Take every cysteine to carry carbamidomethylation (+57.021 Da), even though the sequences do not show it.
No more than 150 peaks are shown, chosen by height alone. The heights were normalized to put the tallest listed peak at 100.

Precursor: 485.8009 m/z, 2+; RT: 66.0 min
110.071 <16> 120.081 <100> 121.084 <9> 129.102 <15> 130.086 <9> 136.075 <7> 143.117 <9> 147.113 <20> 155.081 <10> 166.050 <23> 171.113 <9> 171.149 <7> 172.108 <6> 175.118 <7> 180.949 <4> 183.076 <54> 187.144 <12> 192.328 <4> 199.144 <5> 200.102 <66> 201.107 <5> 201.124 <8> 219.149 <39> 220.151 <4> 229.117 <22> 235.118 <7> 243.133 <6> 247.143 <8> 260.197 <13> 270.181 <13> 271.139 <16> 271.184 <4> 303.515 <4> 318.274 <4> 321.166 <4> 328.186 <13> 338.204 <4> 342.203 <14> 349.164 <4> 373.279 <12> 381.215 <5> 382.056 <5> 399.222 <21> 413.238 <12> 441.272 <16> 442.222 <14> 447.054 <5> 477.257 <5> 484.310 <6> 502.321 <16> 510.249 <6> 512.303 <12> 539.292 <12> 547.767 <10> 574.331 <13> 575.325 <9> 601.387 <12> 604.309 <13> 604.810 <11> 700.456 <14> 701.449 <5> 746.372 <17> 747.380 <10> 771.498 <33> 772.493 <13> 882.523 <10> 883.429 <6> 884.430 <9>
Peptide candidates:
1. AQAVVELIK	firm
Chemical formula: C44H79N11O13
Monoisotopic mass: 969.5859 Da
Share of listed intensity explained: 42%
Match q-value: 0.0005
Observed mass: 969.587 Da
Residues whose order the peaks leave open: A1-Q2
What each peak is:
ion	m/z
y1-H2O	129.102
y1-NH3	130.086
y1	147.113
a2	172.108
b2-NH3	183.076
b2	200.102
b2 isotope	201.107
y2	260.197
internal AVV	270.181
b3	271.139
internal AVV isotope	271.184
internal VVE	328.186
internal VEL	342.203
y3	373.279
internal AVVE	399.222
y8-H2O++	441.272
y4-H2O	484.310
y4	502.321
y5	601.387
y6	700.456
y7	771.498
y8-NH3	882.523

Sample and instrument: The sample was digested using trypsin. Instrument: Q Exactive; fragmentation: HCD.